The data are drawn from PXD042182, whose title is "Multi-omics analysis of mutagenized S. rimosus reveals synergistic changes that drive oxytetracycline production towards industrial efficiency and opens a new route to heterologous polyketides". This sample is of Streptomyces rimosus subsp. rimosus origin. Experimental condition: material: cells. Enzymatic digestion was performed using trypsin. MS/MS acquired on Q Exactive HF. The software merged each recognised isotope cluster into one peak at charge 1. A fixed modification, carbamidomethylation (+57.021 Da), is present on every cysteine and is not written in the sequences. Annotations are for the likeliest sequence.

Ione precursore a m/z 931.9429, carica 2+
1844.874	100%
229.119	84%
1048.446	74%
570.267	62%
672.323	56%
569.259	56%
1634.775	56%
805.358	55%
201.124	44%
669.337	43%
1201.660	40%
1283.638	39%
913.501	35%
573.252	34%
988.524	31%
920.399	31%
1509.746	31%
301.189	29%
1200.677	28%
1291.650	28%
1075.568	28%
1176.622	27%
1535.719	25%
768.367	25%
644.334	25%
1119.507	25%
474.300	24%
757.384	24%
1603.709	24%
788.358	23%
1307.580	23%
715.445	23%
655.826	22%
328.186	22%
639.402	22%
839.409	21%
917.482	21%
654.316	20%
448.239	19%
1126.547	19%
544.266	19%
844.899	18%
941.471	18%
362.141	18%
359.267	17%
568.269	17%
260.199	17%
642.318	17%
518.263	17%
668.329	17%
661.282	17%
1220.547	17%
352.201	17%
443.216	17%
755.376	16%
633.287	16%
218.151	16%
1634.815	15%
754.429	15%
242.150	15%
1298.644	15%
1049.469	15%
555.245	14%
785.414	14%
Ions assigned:
y2 +IK: 260.20
y5 +KNH: 639.40
y6 +D: 754.43
y7 +Y: 917.48
y8 +A: 988.52
y9 +S: 1075.57
y10 +T: 1176.62
y11 +D: 1291.65
y13 +DE: 1535.72
y13++: 768.37
y14 +V: 1634.78
b2 +VE: 229.12
b3 +V: 328.19
b4 +D: 443.22
b14: 1603.71
a2: 201.12
Top candidate: VEVDEDTSAYDKNHIK (99%)
Monoisotopic mass: 1861.8694 Da
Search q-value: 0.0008
Measured neutral mass: 1861.871 Da
Cleavage: one end was not made by the enzyme